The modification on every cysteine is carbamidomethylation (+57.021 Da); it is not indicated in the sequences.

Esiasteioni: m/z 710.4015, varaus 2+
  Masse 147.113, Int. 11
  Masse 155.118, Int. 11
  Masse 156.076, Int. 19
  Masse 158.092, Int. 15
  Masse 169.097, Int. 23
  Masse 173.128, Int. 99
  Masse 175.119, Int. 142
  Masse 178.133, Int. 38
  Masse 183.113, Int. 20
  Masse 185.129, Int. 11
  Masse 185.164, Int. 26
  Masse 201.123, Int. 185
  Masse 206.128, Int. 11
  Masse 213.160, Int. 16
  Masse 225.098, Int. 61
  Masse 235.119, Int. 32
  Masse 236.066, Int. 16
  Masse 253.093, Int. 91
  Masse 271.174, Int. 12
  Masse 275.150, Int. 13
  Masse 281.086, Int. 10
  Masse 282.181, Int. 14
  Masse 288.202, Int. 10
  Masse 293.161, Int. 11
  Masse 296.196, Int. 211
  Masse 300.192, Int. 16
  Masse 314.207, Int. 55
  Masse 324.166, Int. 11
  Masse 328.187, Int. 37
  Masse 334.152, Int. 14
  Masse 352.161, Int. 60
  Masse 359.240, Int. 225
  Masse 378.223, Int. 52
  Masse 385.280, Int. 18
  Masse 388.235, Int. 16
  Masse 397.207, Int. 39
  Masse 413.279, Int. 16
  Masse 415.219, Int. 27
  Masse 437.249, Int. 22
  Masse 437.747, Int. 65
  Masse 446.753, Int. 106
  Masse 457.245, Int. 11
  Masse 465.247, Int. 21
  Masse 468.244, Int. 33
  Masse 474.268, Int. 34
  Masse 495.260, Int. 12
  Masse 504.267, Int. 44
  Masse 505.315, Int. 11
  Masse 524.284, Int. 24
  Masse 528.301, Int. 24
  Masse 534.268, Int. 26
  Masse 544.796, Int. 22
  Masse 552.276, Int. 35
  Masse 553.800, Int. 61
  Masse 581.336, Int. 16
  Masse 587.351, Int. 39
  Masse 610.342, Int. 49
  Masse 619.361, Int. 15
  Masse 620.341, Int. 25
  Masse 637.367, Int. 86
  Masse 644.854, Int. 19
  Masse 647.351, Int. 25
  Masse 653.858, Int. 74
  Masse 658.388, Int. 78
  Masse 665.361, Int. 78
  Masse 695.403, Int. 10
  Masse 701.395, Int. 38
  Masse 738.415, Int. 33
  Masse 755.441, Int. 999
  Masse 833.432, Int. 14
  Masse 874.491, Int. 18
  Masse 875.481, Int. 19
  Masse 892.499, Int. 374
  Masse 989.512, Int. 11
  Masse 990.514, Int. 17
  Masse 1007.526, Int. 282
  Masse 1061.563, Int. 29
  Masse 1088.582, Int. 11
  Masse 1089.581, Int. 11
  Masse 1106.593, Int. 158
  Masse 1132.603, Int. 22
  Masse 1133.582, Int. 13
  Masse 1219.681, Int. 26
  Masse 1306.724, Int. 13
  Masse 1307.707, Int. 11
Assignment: LSIVDHPALDAIR
ID confidence: near certain
Not ruled out: none
Formula: C63H106N18O19
Monoisotopic mass: 1418.7882 Da
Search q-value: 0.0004
Protein: ABC transporter, periplasmic substrate-binding protein (Rmet_1211, Q1LP29)
Location: 34-46
Taxon: Cupriavidus metallidurans
Precursor neutral mass: 1418.788 Da
Specificity: one end was not made by the enzyme
Peak identities:
mz,ion
158.092,y1-NH3
169.097,int PA
173.128,a2
175.119,y1
183.113,b2-H2O
185.129,int AL
185.164,int IV-CO
201.123,b2
213.160,int IV
225.098,int DH-CO
235.119,int HP
253.093,int DH
271.174,y2-NH3
282.181,int PAL
288.202,y2
296.196,b3-H2O
300.192,int SIV
314.207,b3
328.187,int IVD
352.161,int VDH
359.240,y3
378.223,y7++
385.280,a4
397.207,int PALD
413.279,b4
415.219,int SIVD
437.747,y8-H2O++
446.753,y8++
457.245,y4-NH3
465.247,int IVDH
468.244,int PALDA
474.268,y4
495.260,y9-H2O++
504.267,y9++
528.301,b5
544.796,y10-H2O++
553.800,y10++
587.351,y5
610.342,y11++
637.367,a6
644.854,y12-H2O++
647.351,b6-H2O
653.858,y12++
658.388,y6
665.361,b6
701.395,prec-H2O++
738.415,y7-NH3
755.441,y7
874.491,y8-H2O
892.499,y8
989.512,y9-H2O
1007.526,y9
1061.563,b10
1088.582,y10-H2O
1089.581,y10-H2O 13C
1106.593,y10
1132.603,b11
1219.681,y11

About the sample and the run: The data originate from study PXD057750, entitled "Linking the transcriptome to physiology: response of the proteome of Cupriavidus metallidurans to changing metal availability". In terms of species, the sample is from Cupriavidus metallidurans CH34. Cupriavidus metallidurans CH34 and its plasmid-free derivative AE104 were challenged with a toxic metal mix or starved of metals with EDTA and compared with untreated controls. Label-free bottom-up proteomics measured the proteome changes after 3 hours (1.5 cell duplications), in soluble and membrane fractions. Sample details: medium: Tris-buffered mineral salt medium with sodium gluconate. Enzyme: trypsin. Fragmentation by HCD; spectra measured on Orbitrap Exploris 480.